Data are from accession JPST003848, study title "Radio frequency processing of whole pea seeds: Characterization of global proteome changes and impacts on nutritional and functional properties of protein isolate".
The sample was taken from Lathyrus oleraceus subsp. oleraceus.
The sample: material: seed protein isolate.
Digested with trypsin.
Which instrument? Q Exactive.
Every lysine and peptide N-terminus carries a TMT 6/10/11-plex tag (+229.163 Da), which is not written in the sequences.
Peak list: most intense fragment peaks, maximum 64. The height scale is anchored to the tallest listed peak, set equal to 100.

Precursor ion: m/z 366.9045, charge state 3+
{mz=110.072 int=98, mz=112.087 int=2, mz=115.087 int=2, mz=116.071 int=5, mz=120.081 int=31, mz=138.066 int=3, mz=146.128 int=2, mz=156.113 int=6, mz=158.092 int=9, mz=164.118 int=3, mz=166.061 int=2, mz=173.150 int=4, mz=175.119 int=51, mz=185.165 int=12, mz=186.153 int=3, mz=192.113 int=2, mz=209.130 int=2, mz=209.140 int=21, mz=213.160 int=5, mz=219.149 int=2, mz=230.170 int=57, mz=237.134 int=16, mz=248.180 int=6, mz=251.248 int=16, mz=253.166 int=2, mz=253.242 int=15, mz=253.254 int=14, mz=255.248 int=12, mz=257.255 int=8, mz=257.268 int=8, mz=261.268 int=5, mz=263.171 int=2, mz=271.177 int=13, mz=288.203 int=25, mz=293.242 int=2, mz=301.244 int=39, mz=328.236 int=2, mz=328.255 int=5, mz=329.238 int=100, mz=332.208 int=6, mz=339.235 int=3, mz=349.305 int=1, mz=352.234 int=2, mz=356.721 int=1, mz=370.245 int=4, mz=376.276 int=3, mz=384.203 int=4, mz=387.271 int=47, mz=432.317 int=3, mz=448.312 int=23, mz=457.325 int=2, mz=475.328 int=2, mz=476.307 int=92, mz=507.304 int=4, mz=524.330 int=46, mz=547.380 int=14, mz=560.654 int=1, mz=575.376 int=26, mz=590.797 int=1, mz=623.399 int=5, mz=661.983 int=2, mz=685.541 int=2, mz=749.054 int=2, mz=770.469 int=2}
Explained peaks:
mz,ion
175.119,y1
288.203,y2
387.271,y3
524.330,y4
623.399,y5
770.469,y6
329.238,b1
476.307,b2
575.376,b3
356.721,b4 2+
158.092,y1-NH3
271.177,y2-NH3
370.245,y3-NH3
507.304,y4-NH3
301.244,a1
448.312,a2
547.380,a3
185.165,VL-CO internal
209.140,VH-CO internal
213.160,VL internal
237.134,VH internal
384.203,FVH internal
110.072,immonium H
112.087,immonium R-NH3
120.081,immonium F
230.170,whole tag
Possible sequences:
1) VFVHVLR (99%)
Elemental formula: C50[13C]4H88N13[15N]O10; Monoisotopic mass: 1097.6912 Da; Mass error: +0.4 ppm; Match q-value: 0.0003; Neutral mass: 1097.692 Da; Order not fixed by the main ion series: none